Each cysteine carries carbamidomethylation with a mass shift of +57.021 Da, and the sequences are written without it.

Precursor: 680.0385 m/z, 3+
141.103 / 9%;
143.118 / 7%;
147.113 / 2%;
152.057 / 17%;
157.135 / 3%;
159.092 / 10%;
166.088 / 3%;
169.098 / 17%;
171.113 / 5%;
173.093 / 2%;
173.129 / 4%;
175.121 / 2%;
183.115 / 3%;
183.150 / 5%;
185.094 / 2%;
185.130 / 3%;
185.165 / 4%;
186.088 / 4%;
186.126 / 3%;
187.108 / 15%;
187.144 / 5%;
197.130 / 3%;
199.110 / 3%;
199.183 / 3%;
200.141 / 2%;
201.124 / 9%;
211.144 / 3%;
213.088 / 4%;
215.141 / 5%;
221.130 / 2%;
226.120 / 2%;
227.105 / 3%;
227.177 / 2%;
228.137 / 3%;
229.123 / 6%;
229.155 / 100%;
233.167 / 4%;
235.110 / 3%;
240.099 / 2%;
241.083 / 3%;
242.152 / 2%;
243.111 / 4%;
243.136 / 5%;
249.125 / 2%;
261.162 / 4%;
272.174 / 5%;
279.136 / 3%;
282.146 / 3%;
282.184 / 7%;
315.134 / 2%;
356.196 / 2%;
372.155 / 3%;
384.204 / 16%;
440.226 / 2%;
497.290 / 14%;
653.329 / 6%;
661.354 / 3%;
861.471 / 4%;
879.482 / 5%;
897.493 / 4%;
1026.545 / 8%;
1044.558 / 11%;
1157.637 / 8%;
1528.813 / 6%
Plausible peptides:
  VFHLPTTTFIGGQEPALPL - good
PTMs: none; Chemical formula: C97H148N22O26; Error: +0.1 ppm; Backbone bonds with an ion: 6 of 18; Taxon: Mus musculus; Residues whose order the peaks leave open: V1-H3, P5-T8, G11-L17, P18-L19
Ions assigned:
141.103 / 9% (unassigned);
143.118 / 7% (unassigned);
147.113 / 2% (unassigned);
152.057 / 17% (unassigned);
157.135 / 3% (unassigned);
159.092 / 10% (unassigned);
166.088 / 3% (unassigned);
169.098 / 17% (unassigned);
171.113 / 5% (unassigned);
173.093 / 2% (unassigned);
173.129 / 4% (unassigned);
175.121 / 2% (unassigned);
183.115 / 3% (unassigned);
183.150 / 5% (unassigned);
185.094 / 2% (unassigned);
185.130 / 3% (unassigned);
185.165 / 4% (unassigned);
186.088 / 4% (unassigned);
186.126 / 3% (unassigned);
187.108 / 15% (unassigned);
187.144 / 5% (unassigned);
197.130 / 3% (unassigned);
199.110 / 3% (unassigned);
199.183 / 3% (unassigned);
200.141 / 2% (unassigned);
201.124 / 9% (unassigned);
211.144 / 3% (y2-H2O);
213.088 / 4% (unassigned);
215.141 / 5% (unassigned);
221.130 / 2% (unassigned);
226.120 / 2% (unassigned);
227.105 / 3% (unassigned);
227.177 / 2% (unassigned);
228.137 / 3% (internal IGG);
229.123 / 6% (unassigned);
229.155 / 100% (y2);
233.167 / 4% (unassigned);
235.110 / 3% (unassigned);
240.099 / 2% (unassigned);
241.083 / 3% (unassigned);
242.152 / 2% (unassigned);
243.111 / 4% (internal GGQ);
243.136 / 5% (unassigned);
249.125 / 2% (unassigned);
261.162 / 4% (unassigned);
272.174 / 5% (unassigned);
279.136 / 3% (unassigned);
282.146 / 3% (unassigned);
282.184 / 7% (internal PAL);
315.134 / 2% (internal GQE);
356.196 / 2% (internal IGGQ);
372.155 / 3% (internal GGQE);
384.204 / 16% (b3);
440.226 / 2% (unassigned);
497.290 / 14% (b4);
653.329 / 6% (unassigned);
661.354 / 3% (unassigned);
861.471 / 4% (unassigned);
879.482 / 5% (b8-H2O);
897.493 / 4% (b8);
1026.545 / 8% (b9-H2O);
1044.558 / 11% (b9);
1157.637 / 8% (b10);
1528.813 / 6% (unassigned)

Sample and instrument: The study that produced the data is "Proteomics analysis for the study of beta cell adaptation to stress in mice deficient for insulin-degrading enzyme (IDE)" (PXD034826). Species of origin: Mus musculus. Experimental condition: strain: NOD; material: pancreatic islets. The digestion used trypsin. What were the spectra measured on? timsTOF. Where isotope peaks gave a fragment's charge, it was converted to its singly charged m/z.